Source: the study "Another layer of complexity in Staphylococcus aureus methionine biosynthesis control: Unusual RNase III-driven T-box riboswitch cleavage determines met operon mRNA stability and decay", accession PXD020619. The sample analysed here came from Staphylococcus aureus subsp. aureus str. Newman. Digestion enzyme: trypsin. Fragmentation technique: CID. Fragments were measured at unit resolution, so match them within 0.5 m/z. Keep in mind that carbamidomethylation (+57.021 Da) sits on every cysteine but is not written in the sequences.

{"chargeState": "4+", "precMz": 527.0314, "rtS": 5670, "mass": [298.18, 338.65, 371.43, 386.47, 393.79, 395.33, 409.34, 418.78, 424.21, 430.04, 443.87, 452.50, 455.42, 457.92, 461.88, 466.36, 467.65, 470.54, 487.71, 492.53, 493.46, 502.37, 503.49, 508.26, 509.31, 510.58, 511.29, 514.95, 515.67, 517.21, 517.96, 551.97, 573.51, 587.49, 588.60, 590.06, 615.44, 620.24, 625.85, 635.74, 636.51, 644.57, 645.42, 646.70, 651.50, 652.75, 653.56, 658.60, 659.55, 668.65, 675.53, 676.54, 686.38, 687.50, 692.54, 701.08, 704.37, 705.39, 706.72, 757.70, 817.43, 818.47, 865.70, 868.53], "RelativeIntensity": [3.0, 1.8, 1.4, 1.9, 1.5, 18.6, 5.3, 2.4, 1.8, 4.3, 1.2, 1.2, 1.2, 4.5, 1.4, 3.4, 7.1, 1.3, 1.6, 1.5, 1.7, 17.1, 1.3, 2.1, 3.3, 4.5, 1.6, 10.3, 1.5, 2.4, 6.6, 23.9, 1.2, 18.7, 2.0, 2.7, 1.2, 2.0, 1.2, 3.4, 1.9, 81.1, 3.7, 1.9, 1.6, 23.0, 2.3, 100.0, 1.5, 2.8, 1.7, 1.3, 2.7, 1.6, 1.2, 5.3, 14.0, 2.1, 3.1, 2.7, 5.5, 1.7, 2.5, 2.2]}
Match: M[+15.9949]NKTDLVNAVAEQADLTKK
ID confidence: tentative
Fragment annotation: {"502.37": "b9 2+ or y9 2+", "551.97": "y10 2+ or b10 2+", "587.49": "y11 2+ or b11 2+", "644.57": "y12 2+"}